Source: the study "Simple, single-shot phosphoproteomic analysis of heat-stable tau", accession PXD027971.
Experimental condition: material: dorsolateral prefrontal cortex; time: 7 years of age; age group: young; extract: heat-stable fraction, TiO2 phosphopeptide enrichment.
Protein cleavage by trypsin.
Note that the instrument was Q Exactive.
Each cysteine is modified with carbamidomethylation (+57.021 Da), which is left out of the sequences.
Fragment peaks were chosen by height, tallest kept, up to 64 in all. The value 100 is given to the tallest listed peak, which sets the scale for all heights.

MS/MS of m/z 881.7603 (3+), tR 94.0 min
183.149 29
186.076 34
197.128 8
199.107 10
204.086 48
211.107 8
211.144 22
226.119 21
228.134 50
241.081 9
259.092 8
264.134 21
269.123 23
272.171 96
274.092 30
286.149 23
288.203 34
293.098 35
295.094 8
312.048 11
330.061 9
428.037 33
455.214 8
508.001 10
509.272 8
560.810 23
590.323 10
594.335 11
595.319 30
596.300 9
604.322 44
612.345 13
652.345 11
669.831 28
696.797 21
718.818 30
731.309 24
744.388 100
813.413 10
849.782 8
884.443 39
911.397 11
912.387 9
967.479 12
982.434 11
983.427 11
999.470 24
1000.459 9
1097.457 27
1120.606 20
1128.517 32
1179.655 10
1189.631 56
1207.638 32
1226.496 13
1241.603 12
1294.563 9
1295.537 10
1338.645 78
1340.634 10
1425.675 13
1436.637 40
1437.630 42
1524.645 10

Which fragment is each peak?
y2 +LR = 288.203; y6 = 744.388; y7 +S(+79.97) = 911.397; y8 +A = 982.434; y9 +D = 1097.457; y10 +E = 1226.496; y12 +PI = 1436.637; y12^2+ = 718.818; b2 +ER = 286.149; b5 +PKT = 612.345; b10 = 1120.606; b10^2+ = 560.810; b11 +S = 1207.638; b11^2+ = 604.322; y7-98 = 813.413; y8-98 = 884.443; y9-98 = 999.470; y10-98 = 1128.517; y11-98 = 1241.603; y12-98 = 1338.645; y12-98^2+ = 669.831; y13-98 = 1425.675; y18-98^2+ = 967.479; b2-17 = 269.123; b5-18 = 594.335; b5-17 = 595.319; b11-18 = 1189.631; int. PI-28 = 183.149; int. TP = 199.107; int. PI = 211.144; int. NL = 228.134; int. EE-18 = 241.081; int. EE = 259.092; int. PIED = 455.214; int. PPSNL = 509.272; int. PPSNLS = 596.300; y12 13C = 1437.630

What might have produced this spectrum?
ERPKTPPSNLSPIEDAS(+79.97)PTEELR, near certain, 99%

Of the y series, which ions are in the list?
y2, y6, y7, y8, y9, y10 and y12.

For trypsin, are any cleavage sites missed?
1; cleavage was missed after K4.

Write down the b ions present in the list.
b2, b5, b10 and b11.